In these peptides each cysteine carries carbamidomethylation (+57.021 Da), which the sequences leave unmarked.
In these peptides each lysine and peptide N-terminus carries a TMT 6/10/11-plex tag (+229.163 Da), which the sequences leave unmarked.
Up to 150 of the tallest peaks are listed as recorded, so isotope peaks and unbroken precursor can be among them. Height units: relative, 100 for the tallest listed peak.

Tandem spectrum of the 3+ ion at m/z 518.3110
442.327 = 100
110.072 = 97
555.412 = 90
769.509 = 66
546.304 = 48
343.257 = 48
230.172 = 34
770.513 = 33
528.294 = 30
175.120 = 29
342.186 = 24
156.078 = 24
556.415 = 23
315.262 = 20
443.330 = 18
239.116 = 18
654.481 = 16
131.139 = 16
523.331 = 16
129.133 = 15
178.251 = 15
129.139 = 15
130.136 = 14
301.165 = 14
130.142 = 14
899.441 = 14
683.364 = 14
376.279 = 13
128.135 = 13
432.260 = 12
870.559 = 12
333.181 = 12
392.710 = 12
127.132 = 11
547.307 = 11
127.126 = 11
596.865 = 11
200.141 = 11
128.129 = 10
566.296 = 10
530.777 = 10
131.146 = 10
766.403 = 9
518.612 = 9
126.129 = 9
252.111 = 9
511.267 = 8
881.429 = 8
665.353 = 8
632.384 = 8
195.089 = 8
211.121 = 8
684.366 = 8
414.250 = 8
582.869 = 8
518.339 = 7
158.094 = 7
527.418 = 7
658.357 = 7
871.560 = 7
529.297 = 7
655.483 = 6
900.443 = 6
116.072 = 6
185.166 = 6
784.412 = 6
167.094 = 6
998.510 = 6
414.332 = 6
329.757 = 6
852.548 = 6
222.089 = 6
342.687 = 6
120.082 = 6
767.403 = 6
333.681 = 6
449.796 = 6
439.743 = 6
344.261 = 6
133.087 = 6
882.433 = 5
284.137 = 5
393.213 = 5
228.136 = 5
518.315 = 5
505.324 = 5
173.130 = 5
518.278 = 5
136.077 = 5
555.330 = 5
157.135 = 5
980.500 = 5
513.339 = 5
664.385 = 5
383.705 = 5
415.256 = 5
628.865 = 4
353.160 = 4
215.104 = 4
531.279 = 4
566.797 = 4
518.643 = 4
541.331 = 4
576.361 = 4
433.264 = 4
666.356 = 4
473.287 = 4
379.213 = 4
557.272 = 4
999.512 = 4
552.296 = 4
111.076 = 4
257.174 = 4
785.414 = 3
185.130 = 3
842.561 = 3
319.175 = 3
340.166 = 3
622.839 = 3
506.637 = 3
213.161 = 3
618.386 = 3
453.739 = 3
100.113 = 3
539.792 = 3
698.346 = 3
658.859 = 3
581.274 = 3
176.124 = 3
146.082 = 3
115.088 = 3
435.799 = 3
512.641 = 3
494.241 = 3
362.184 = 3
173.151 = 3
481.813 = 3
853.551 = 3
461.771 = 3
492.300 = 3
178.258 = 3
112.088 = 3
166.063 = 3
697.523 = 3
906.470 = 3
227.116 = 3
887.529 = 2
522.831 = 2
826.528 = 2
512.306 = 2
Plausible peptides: no reliable match
Measured neutral mass: 1551.911 Da

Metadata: Biological source: Desulfitobacterium hafniense DCB-2. Experimental condition: strain: DCB-2; material: cells; extract: OFF-Gel peptide fraction; fraction: 10. The protease here was trypsin. The mass spectrometer used was Orbitrap Fusion Lumos, with HCD as the fragmentation method.